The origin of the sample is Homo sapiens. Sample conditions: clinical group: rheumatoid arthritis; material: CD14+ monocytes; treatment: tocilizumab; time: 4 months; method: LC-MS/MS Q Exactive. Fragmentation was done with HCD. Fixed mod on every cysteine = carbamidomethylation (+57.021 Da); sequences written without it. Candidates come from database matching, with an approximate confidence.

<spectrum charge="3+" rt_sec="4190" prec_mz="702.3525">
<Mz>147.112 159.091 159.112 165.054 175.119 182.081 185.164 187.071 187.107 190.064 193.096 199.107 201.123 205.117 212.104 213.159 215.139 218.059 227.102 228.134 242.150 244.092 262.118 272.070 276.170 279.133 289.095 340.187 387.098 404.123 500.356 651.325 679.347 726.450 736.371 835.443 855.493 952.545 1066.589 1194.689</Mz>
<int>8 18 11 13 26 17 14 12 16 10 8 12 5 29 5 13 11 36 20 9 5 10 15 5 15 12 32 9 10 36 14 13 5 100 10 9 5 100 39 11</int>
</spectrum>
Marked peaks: y1 = 175.119 | y4 = 500.356 | y6 = 726.450 | y7 = 855.493 | y8 = 952.545 | y9 = 1066.589 | y10 = 1194.689 | b2 = 218.059 | b3 = 289.095 | b4 = 404.123 | a2 = 190.064 | int LV-CO = 185.164 | int AD = 187.071 | int PE-CO = 199.107 | int NP = 212.104 | int LV = 213.159 | int PE = 227.102 | int GAD = 244.092 | int GGF = 262.118 | int FK = 276.170 | int PEL = 340.187
Ranking:
1) CGADVGGFFKNPEPELLVR (prob. 99%)
Mods: only the fixed ones
Elemental formula: C94H145N25O28S
Monoisotopic mass: 2104.0412 Da
Precursor error: -2.6 ppm
Cleavages seen: 10 of 18
Protein: Neutral alpha-glucosidase AB (GANAB, Q14697)
Species: Homo sapiens
Observed mass: 2104.036 Da
Residues whose order the peaks leave open: C1-G2, V5-F9, P14-E15, L16-V18